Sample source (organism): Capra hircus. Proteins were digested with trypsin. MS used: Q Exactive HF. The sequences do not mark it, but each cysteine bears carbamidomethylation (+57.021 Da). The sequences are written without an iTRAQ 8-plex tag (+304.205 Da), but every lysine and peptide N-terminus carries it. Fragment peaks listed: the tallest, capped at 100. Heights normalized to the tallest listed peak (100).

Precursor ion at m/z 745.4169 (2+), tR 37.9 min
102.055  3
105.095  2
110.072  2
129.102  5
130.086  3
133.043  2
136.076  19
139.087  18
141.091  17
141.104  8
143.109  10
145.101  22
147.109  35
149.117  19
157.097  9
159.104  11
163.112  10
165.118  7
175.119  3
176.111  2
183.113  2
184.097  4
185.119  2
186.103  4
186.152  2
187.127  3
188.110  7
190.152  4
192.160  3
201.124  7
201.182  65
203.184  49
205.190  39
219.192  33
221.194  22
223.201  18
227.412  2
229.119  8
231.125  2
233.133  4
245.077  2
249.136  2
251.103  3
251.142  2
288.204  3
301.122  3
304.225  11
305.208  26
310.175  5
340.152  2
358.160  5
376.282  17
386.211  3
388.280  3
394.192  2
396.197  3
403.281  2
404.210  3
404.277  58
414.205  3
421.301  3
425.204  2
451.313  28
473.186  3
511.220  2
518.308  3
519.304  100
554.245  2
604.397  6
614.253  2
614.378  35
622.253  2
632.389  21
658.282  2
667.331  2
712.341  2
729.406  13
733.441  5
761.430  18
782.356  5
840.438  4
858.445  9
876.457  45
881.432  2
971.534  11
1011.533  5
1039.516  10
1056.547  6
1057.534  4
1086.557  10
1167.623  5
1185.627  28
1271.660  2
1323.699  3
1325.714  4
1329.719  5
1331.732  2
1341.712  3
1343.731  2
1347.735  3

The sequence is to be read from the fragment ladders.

With a charge of 2+, the precursor at m/z 745.4169 amounts to 1488.819 Da as a neutral molecule.

y ions: C-terminus first, starting mass water plus a proton (19.018):
y1 451.313: +432.295 = K(+304.21)
y2 614.378: +163.065 = Y
y3 729.406: +115.028 = D
y4 858.445: +129.039 = E
y5 971.534: +113.089 = L/I
y6 1086.557: +115.023 = D
Between the last y ion and the whole peptide (MH+): 403.27 = V with the terminal +304.21

b series, read from the N-terminus, beginning at a proton (1.007):
b1 404.277: +403.270 = V with the terminal +304.21
b2 519.304: +115.027 = D
b3 632.389: +113.085 = L/I
b4 761.430: +129.041 = E
b5 876.457: +115.027 = D
b6 1039.516: +163.059 = Y
Between the last b ion and the whole peptide (MH+ - H2O): 432.30 = K(+304.21)

The matching sequence is VDLEDYK, which has a calculated mass of 1488.829 Da. The masses do not tell L from I, so that choice is not read from the ladders.

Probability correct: 0.99
Peak identities: 102.055 imm(E), 136.076 imm(Y), 305.208 tag ion, 358.160 int(DLE), 376.282 a1, 404.277 b1, 451.313 y1, 473.186 int(DLED), 519.304 b2, 604.397 a3, 614.378 y2, 632.389 b3, 729.406 y3, 761.430 b4, 840.438 y4-H2O, 858.445 y4, 876.457 b5, 971.534 y5, 1039.516 b6, 1086.557 y6